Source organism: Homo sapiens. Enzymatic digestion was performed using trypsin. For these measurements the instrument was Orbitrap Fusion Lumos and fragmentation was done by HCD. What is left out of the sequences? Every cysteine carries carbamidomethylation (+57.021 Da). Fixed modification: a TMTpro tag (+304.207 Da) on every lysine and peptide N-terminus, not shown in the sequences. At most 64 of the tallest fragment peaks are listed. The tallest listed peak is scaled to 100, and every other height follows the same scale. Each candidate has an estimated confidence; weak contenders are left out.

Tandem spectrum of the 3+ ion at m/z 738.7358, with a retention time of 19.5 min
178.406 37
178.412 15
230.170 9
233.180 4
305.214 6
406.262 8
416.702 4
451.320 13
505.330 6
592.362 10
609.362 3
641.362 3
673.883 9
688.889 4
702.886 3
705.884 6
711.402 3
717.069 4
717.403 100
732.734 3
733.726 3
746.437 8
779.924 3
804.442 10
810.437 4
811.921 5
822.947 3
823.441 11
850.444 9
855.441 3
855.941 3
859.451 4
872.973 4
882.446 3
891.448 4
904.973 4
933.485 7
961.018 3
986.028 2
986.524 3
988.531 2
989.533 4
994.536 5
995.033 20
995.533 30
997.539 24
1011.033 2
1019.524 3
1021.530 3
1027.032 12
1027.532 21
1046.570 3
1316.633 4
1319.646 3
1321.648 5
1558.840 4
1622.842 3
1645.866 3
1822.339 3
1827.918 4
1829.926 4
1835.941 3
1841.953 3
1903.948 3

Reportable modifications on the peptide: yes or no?
Yes. Mods: oxidation on M12.

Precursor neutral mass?
2213.186 Da [(m/z − 1.00728) × 3].

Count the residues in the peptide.
The peptide is 14 residues long.

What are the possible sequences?
* TVSPDEITTRPM(ox)DK | 99%

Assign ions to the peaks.
intact tag (305.214), b1 (406.262), y1 (451.320), b2 (505.330), b3 (592.362), y8-CH4SO^2+ (609.362), y8^2+ (641.362), y9-CH4SO^2+ (673.883), b10^2+ (702.886), y9^2+ (705.884), prec-CH4SO^3+ (717.403), prec-H2O^3+ (732.734), y4-CH4SO (746.437), y11-CH4SO^2+ (779.924), b5 (804.442), y4 (810.437), y11^2+ (811.921), y12-CH4SO^2+ (823.441), y12^2+ (855.441), y12^2+ isotope (855.941), y13-CH4SO^2+ (872.973), b13^2+ (882.446), y13^2+ (904.973), b6 (933.485), b7 (1046.570), y11-CH4SO (1558.840), y11 (1622.842), y12-CH4SO (1645.866)

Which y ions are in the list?
y1, y4, y8, y9, y11, y12 and y13.

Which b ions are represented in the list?
b1, b2, b3, b5, b6, b7, b10 and b13.